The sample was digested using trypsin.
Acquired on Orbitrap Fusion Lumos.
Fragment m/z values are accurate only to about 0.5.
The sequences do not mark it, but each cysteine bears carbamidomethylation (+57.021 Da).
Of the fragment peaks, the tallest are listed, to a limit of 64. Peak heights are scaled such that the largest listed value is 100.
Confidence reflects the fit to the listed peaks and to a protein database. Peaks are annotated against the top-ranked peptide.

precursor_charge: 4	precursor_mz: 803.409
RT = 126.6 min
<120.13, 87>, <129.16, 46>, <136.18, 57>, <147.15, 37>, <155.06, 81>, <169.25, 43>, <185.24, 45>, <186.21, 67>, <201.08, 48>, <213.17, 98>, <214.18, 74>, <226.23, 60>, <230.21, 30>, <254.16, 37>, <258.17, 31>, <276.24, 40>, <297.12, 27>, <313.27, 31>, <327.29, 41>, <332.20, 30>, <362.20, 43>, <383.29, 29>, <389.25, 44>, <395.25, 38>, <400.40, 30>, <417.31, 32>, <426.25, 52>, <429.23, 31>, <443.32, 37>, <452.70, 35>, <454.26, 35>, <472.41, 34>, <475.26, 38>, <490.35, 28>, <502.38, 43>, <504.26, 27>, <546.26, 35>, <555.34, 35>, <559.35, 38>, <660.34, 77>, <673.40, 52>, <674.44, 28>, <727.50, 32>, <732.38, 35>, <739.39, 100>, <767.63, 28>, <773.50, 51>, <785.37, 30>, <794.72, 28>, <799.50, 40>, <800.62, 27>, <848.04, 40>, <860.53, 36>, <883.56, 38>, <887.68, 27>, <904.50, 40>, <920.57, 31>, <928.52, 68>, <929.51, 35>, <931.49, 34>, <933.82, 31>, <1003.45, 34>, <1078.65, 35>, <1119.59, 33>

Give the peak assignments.
147.15 y1 +K, 276.24 y2 +E, 389.25 y3 +L, 502.38 y4 +I, 559.35 y5 +G, 660.34 y6 +T, 773.50 y7 +L, 920.57 y8 +F, 794.72 y23^3, 327.29 b3 +NVI, 933.82 b17^2, 129.16 y1-H2O, 186.21 a2, 120.13 imm. F

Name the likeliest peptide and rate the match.
NVICDIDGVLMHDNVAVPGAAEFLTGILEK
Probability correct: 99%

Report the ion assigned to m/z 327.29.
m/z: 327.29 | Ion: b3 | Description: the first 3 residues (NVI), charge 1+

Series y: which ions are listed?
y1, y2, y3, y4, y5, y6, y7, y8 and y23.

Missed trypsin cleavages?
Missed cleavages: none.

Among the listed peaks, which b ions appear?
b3 and b17.